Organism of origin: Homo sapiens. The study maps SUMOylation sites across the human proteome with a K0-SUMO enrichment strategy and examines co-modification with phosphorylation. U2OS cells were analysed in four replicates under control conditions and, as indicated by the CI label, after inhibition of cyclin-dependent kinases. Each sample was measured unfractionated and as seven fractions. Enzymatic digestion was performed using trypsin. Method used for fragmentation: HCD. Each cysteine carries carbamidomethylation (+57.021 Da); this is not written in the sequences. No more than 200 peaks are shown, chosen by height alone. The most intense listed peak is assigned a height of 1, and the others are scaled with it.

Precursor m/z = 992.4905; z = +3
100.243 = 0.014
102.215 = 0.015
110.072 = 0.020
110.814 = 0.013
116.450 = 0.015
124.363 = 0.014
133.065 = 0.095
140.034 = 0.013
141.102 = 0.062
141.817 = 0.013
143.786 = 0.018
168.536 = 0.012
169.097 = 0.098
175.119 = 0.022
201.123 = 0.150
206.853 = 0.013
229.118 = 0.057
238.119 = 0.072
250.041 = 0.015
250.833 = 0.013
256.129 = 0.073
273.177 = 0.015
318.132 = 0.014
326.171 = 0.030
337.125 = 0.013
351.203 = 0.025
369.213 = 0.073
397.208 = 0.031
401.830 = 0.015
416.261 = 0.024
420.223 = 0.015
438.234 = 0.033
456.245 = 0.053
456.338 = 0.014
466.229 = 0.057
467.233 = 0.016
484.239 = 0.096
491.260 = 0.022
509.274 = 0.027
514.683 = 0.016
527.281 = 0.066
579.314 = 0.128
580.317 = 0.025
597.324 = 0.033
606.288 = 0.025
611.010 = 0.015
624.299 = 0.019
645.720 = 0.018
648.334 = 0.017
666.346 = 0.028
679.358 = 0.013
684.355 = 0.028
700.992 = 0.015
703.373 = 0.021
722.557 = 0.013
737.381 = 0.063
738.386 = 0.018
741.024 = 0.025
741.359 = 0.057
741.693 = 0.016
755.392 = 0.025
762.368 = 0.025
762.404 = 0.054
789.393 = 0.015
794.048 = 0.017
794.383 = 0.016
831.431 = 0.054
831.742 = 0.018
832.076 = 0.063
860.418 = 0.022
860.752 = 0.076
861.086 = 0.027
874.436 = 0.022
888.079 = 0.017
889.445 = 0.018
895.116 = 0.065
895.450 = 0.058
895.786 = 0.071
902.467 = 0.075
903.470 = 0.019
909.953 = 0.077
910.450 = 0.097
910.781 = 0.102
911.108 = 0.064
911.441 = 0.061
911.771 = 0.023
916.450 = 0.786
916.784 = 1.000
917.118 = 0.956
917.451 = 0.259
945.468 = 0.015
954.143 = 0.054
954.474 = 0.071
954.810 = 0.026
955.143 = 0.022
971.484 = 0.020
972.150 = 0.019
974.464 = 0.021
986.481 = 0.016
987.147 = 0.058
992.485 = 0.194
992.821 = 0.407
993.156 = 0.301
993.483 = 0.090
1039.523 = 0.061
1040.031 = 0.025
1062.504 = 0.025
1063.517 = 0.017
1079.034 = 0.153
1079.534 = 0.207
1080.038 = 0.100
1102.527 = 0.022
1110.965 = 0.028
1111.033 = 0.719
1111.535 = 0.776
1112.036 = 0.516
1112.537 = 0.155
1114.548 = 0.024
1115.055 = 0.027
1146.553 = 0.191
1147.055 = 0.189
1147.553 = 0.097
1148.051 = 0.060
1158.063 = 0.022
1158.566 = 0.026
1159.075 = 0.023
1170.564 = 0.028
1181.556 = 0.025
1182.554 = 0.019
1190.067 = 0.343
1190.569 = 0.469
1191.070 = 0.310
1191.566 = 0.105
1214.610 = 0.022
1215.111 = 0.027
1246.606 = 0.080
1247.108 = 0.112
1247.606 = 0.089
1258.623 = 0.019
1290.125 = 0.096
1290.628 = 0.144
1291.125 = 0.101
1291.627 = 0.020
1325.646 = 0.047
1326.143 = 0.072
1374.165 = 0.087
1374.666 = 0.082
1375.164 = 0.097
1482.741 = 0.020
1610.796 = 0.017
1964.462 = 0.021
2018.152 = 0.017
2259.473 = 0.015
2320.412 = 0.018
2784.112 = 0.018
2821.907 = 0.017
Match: DLPASLSAPM[+15.9949]SAAHQLQAMHAQSAELQR - firm
Modified residues: oxidation on M10
Theoretical neutral mass: 2974.4389 Da
Protein match: Atrophin-1 (ATN1, P54259)
Precursor neutral mass: 2974.450 Da
Order not fixed by the main ion series: M10-S11, L16-A18, S23-E25, L26-Q27
Fragment annotation: [(110.072, "imm. H"), (141.102, "int(PA-CO)"), (169.097, "int(PA)"), (175.119, "y1"), (201.123, "a2"), (229.118, "b2"), (238.119, "int(PAS-H2O)"), (256.129, "int(PAS)"), (326.171, "b3"), (369.213, "a4"), (397.208, "b4"), (416.261, "y3"), (456.245, "a5"), (466.229, "b5-H2O"), (467.233, "b5-H2O isotope"), (484.239, "b5"), (527.281, "int(PASLSA)"), (579.314, "b6-H2O"), (580.317, "b6-H2O isotope"), (597.324, "b6"), (666.346, "b7-H2O"), (684.355, "b7"), (703.373, "y6"), (737.381, "b8-H2O"), (738.386, "b8-H2O isotope"), (755.392, "b8"), (831.431, "y7"), (874.436, "y15 2+"), (902.467, "y8"), (903.470, "y8 isotope"), (909.953, "y16 2+"), (910.450, "y16 2+ isotope"), (916.450, "y26 3+"), (916.784, "y26 3+ isotope"), (917.118, "y26 3+ 2nd isotope"), (917.451, "y26 3+ 3rd isotope"), (945.468, "y17 2+"), (954.143, "y27 3+"), (954.474, "y27 3+ isotope"), (954.810, "y27 3+ 2nd isotope"), (955.143, "y27 3+ 3rd isotope"), (986.481, "prec-H2O 3+"), (992.485, "prec 3+"), (992.821, "prec 3+ isotope"), (993.156, "prec 3+ 2nd isotope"), (993.483, "prec 3+ 3rd isotope"), (1039.523, "y9"), (1062.504, "y19 2+"), (1079.034, "y20-CH4SO 2+"), (1079.534, "y20-CH4SO 2+ isotope"), (1080.038, "y20-CH4SO 2+ 2nd isotope"), (1102.527, "y20-NH3 2+"), (1111.033, "y20 2+"), (1111.535, "y20 2+ isotope"), (1112.036, "y20 2+ 2nd isotope"), (1112.537, "y20 2+ 3rd isotope"), (1114.548, "y21-CH4SO 2+"), (1115.055, "y21-CH4SO 2+ isotope"), (1146.553, "y21 2+"), (1147.055, "y21 2+ isotope"), (1147.553, "y21 2+ 2nd isotope"), (1148.051, "y21 2+ 3rd isotope"), (1158.063, "y22-CH4SO 2+"), (1158.566, "y22-CH4SO 2+ isotope"), (1159.075, "y22-CH4SO 2+ 2nd isotope"), (1170.564, "y10"), (1181.556, "y22-NH3 2+"), (1190.067, "y22 2+"), (1190.569, "y22 2+ isotope"), (1191.070, "y22 2+ 2nd isotope"), (1191.566, "y22 2+ 3rd isotope"), (1214.610, "y23-CH4SO 2+"), (1215.111, "y23-CH4SO 2+ isotope"), (1246.606, "y23 2+"), (1247.108, "y23 2+ isotope"), (1247.606, "y23 2+ 2nd isotope"), (1290.125, "y24 2+"), (1290.628, "y24 2+ isotope"), (1291.125, "y24 2+ 2nd isotope"), (1291.627, "y24 2+ 3rd isotope"), (1325.646, "y25 2+"), (1326.143, "y25 2+ isotope"), (1374.165, "y26 2+"), (1374.666, "y26 2+ isotope"), (1375.164, "y26 2+ 2nd isotope"), (1482.741, "y13"), (1610.796, "y14")]